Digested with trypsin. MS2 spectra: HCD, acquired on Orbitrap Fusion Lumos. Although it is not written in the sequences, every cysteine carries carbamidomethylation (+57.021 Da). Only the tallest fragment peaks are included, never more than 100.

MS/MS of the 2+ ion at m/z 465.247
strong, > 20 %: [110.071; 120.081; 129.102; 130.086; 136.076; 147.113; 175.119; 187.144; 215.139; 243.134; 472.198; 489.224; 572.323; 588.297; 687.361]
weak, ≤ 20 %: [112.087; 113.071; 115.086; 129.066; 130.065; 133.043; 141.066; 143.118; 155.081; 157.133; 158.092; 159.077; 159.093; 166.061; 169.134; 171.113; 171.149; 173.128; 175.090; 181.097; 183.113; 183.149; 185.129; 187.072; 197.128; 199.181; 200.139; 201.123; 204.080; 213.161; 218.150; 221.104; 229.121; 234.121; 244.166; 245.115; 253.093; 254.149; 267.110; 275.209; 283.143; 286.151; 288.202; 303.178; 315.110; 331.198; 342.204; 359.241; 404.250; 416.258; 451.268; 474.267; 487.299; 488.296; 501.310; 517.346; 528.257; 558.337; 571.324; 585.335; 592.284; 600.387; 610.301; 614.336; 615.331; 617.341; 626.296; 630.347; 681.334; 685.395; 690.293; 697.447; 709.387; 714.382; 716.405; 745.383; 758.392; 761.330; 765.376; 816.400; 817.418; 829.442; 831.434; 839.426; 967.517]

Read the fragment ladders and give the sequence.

The 2+ precursor at m/z 465.247 corresponds to a neutral mass of 928.479 Da.

Stepping through the y ions from the C-terminus, beginning from water plus a proton (19.018):
y1 175.119: +156.101 = R
y 489.224: +314.105 = a gap that this step does not resolve
y 588.297: +99.073 = V
y 687.361: +99.064 = V
y 816.400: +129.039 = E
Last y -> MH+ (whole peptide): 113.09 = L/I

b-ion ladder, read starting at the N-terminus, from a single proton (1.007):
b2 243.134: +242.127 = possibly E + L/I, or K + N
b3 342.204: +99.070 = V

Partial sequence: LEVV[314.105]R. L is written for L/I.

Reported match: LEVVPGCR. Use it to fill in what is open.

PGC[Carbamidomethyl] weighs 314.105, for the gap of 314.105.
The whole peptide comes to 928.480 Da, against 928.479 measured.

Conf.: 0.99
Explained peaks:
175.119	y1
489.224	y4
245.115	y4++
588.297	y5
687.361	y6
816.400	y7
243.134	b2
342.204	b3
158.092	y1-NH3
472.198	y4-NH3
215.139	a2
254.149	VPG internal
315.110	PGC internal
112.087	Imm-R-NH3
133.043	Imm-C(cam)